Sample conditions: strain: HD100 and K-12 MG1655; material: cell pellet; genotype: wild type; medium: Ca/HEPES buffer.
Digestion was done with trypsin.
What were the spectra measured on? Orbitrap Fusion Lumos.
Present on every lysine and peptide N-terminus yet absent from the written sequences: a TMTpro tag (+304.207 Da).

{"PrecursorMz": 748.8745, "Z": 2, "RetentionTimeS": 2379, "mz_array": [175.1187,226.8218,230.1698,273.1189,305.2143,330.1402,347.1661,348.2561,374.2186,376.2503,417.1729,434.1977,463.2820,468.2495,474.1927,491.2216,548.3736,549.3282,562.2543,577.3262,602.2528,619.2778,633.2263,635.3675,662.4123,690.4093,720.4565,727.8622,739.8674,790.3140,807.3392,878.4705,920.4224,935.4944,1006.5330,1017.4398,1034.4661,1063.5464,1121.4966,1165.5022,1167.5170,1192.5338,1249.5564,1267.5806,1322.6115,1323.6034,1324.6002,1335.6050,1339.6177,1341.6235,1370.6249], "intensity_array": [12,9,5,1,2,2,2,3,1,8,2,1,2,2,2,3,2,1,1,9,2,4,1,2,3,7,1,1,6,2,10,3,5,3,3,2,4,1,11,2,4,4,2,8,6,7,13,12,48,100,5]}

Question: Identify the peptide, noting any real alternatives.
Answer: ASNIGMGAGSGDR (very strong, 99%)

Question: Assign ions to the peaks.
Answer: 175.1187 -> y1, 347.1661 -> y3, 434.1977 -> y4, 491.2216 -> y5, 562.2543 -> y6, 619.2778 -> y7, 807.3392 -> y9, 920.4224 -> y10, 1034.4661 -> y11, 1121.4966 -> y12, 376.2503 -> b1, 463.2820 -> b2, 577.3262 -> b3, 690.4093 -> b4, 878.4705 -> b6, 935.4944 -> b7, 1006.5330 -> b8, 1063.5464 -> b9, 273.1189 -> y2-NH3, 330.1402 -> y3-NH3, 417.1729 -> y4-NH3, 474.1927 -> y5-NH3, 602.2528 -> y7-NH3, 790.3140 -> y9-NH3, 1017.4398 -> y11-NH3, 348.2561 -> a1, 549.3282 -> a3, 662.4123 -> a4, 739.8674 -> precursor-H2O²⁺, 305.2143 -> whole tag

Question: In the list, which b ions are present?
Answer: b1, b2, b3, b4, b6, b7, b8 and b9.

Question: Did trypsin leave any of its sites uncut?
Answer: No, none.

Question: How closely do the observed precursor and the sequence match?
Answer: Error -2.0 ppm vs. calculated m/z 748.8760.